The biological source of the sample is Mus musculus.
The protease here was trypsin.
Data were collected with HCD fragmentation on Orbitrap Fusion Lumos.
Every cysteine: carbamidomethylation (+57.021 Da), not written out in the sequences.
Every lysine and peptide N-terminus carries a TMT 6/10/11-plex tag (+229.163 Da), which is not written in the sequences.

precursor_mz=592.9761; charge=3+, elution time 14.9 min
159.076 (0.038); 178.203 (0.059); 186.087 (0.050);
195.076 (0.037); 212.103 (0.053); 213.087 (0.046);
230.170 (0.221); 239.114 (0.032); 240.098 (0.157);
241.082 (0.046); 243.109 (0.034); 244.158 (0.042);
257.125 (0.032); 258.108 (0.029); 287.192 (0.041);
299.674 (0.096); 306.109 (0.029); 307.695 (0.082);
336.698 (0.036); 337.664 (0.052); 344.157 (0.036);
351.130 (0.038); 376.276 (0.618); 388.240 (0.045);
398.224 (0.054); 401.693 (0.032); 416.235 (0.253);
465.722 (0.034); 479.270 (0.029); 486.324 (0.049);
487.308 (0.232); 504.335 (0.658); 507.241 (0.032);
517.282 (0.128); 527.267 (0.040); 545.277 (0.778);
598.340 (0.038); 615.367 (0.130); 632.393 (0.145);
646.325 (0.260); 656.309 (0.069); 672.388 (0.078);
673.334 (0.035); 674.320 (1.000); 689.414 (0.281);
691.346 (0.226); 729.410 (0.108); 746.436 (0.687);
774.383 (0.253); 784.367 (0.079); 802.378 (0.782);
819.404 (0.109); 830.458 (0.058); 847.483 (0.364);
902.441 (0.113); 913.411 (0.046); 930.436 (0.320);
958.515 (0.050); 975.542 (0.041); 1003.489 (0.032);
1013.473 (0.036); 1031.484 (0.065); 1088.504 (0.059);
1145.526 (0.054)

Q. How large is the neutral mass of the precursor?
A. Using (m/z − 1.00728) × 3, the mass is 1775.906 Da.

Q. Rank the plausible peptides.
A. GEEEQQTGGQQK
Probability: 0.99

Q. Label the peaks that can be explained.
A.
y1	376.28
y2	504.34
y3	632.39
y4	689.41
y5	746.44
y6	847.48
y7	975.54
b1	287.19
b2	416.24
b3	545.28
b4	674.32
b5	802.38
b6	930.44
b7	1031.48
b8	1088.50
b9	1145.53
y2-H2O	486.32
y2-NH3	487.31
y2-NH3^2+	244.16
y3-NH3	615.37
y4-NH3	672.39
y4-NH3^2+	336.70
y5-NH3	729.41
y6-NH3	830.46
y7-NH3	958.52
y7-H2O^2+	479.27
b2-H2O	398.22
b3-H2O	527.27
b4-H2O	656.31
b5-H2O	784.37
b6-NH3	913.41
b7-H2O	1013.47
a2	388.24
a3	517.28
a4	646.33
a5	774.38
a6	902.44
a7	1003.49
int TG	159.08
int GQ	186.09
int EQ-H2O	240.10
int GGQ	243.11
int QQ	257.13
int EQ	258.11
int QTGG	344.16
whole tag	230.17

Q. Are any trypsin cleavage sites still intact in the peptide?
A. None were missed.

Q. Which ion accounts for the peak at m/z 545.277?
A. The peak at m/z 545.277 is assigned to b3, which represents the first 3 residues (GEE), charge 1+.

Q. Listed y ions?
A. y1, y2, y3, y4, y5, y6 and y7.

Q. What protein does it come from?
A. Haloacid dehalogenase-like hydrolase domain-containing 5 (Hdhd5, Q91WM2), residues 334 to 345.